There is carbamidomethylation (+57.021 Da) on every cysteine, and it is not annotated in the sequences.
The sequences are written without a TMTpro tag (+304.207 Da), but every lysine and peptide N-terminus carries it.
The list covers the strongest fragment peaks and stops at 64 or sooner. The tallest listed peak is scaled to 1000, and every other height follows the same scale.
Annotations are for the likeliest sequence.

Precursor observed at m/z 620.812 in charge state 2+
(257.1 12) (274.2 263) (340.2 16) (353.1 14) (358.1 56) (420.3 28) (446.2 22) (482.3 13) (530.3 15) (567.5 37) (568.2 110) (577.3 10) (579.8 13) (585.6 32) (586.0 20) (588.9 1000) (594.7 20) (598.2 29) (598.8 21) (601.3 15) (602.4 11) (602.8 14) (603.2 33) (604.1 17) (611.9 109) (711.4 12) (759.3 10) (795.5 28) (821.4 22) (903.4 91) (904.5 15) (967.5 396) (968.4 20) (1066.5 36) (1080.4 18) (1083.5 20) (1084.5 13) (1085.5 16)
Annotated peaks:
ion	m/z
y2	274.2
b1	420.3
y4	446.2
p-H2O++	611.9
b4	795.5
y7	821.4
b6	967.5
b6 isotope	968.4
b7	1066.5
Shortlist:
- DM[Oxidation]VEGDVR (confidence 0.98)
Modifications: oxidation on M2
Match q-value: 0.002
Source protein: Phenylalanine--tRNA ligase alpha subunit (pheS, A0ABY3WU66)
Position in protein: 368-375
Neutral mass: 1239.609 Da

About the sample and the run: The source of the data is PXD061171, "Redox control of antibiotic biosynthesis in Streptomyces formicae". The biological source of the sample is Streptomyces formicae. The proteins had been digested by trypsin. Instrument used: Orbitrap Eclipse. Fragmentation used: CID. MS2 resolution: low (0.5 m/z tolerance).